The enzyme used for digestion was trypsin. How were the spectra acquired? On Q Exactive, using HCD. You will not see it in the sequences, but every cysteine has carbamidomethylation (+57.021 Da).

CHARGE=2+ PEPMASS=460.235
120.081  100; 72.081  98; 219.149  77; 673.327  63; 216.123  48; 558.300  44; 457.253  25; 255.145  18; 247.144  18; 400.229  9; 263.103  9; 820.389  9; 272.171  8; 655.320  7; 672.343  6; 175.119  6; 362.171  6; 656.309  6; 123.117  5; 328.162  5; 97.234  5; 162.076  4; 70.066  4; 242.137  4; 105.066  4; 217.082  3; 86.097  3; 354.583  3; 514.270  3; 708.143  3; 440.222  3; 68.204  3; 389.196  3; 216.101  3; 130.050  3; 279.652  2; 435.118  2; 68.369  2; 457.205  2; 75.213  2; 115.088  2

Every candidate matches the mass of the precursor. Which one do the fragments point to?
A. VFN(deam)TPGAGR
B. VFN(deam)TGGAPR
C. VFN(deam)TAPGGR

B, sequence VFN(deam)TGGAPR. The matched b and y ions number 8 for A, 10 for B and 8 for C.

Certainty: 99%
Identified fragments: 175.119 y1; 272.171 y2; 400.229 y4; 457.253 y5; 558.300 y6; 279.652 y6++; 673.327 y7; 820.389 y8; 247.144 b2; 362.171 b3; 255.145 y2-NH3; 440.222 y5-NH3; 655.320 y7-H2O; 328.162 y7-H2O++; 219.149 a2; 217.082 internal N(deam)T; 263.103 internal FN(deam); 70.066 imm. P; 72.081 imm. V; 120.081 imm. F